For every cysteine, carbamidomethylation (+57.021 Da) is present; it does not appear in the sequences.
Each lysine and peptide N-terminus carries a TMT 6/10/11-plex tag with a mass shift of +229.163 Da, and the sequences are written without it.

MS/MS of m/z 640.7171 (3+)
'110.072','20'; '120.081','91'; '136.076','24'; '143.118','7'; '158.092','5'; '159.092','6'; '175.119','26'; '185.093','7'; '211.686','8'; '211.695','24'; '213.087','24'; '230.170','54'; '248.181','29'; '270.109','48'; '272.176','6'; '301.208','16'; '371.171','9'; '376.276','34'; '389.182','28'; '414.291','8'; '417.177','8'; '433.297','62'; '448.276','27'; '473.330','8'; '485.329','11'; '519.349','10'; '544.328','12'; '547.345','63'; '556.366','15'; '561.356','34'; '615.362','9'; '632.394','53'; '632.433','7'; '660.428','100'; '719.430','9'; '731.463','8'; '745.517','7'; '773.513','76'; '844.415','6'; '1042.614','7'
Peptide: AFVLIPDGFVAQGK
Est. probability: 99%
Other candidates: none close
Modified residues: only the fixed ones | Formula: C86[13C]8H148N18[15N]2O22 | Monoisotopic mass: 1919.1286 Da | Bond coverage: 11 of 13 | Protein: Threonine synthase (Synpcc7942_2612, Q31JX7) | Order not fixed by the main ion series: P6-G8
Assignments:
ion	m/z
b4	660.428
immonium F	120.081
b5	773.513
b3	547.345
y2	433.297
whole tag	230.170
y4	632.394
PDG internal	270.109
y1	376.276
y3	561.356
b2	448.276
PD internal	213.087
b1	301.208
y3-NH3	544.328
a3	519.349
y4-NH3	615.362
PDGF internal	417.177
y5	731.463
b8	1042.614
PD-CO internal	185.093
a4	632.433
a5	745.517

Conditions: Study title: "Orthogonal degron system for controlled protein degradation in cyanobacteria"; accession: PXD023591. Taxonomy: Synechococcus elongatus PCC 7942 = FACHB-805. The sample: strain: PCC 7942; method: TMT labelling, nanoLC-MS/MS Q Exactive HF-X, HCD DDA; mixed conditions: uninduced, 2 h induced, 4 h induced degron system (3 replicates each). The digestion used trypsin.